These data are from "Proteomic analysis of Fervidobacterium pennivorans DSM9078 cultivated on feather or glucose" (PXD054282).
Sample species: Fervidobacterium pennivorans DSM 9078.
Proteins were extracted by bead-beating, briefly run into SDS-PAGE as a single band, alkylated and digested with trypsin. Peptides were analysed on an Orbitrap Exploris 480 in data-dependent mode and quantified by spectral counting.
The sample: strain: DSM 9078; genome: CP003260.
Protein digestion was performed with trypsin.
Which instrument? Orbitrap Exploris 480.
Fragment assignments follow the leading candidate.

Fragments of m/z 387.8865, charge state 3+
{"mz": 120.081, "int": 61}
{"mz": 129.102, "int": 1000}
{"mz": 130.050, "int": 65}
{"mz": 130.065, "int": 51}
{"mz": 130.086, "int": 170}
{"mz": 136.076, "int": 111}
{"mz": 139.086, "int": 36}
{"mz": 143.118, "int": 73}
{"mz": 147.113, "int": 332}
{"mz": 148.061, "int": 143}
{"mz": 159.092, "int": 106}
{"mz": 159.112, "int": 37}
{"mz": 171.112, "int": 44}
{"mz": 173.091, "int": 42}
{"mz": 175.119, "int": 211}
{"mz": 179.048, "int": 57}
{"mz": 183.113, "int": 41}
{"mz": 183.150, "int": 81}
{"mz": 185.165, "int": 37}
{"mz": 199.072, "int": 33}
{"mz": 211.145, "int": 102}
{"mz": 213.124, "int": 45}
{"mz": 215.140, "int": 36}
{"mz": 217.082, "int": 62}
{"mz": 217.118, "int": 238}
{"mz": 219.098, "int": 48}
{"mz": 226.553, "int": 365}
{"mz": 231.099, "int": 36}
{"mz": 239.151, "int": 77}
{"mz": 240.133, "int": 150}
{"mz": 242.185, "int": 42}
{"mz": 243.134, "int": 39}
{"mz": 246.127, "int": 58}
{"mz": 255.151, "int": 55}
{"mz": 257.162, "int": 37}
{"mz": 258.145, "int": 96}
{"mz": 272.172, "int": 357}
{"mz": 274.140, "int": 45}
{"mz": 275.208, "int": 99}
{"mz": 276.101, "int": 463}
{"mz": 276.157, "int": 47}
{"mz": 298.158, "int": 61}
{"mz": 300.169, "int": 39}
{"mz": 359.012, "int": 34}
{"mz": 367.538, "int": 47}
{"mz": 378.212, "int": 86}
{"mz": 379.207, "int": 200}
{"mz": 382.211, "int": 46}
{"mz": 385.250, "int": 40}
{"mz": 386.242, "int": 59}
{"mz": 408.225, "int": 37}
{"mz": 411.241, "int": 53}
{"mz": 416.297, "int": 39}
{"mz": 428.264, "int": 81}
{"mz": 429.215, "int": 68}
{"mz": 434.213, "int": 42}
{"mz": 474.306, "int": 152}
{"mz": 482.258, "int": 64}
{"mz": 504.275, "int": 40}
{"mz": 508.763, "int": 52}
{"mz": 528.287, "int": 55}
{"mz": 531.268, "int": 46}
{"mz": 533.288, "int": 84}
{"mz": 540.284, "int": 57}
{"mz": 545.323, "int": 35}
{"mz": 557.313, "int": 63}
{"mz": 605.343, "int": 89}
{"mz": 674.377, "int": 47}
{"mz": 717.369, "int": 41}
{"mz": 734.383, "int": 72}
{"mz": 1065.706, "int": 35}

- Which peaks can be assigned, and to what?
  - 147.11: y1
- 275.21: y2
- 474.31: y4
- 605.34: y5
- 734.38: y6
- 428.26: b3
- 557.31: b4
- 129.10: y1-H2O
- 130.09: y1-NH3
- 386.24: y3-NH3
- 717.37: y6-NH3
- 508.76: y8-NH3^2
- 298.16: b2-NH3
- 411.24: b3-NH3
- 540.28: b4-NH3
- 382.21: precursor-NH3^3
- 429.22: WIE internal
- 159.09: immonium W

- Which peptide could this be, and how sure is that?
  KWIEMAQKK
Reliability: confident

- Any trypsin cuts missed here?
  The enzyme failed to cut after K1 and K8, giving a count of 2.

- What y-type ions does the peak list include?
  y1, y2, y4, y5 and y6.

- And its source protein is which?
  Urocanate hydratase (hutU, H9UEG2), residues 385 to 393.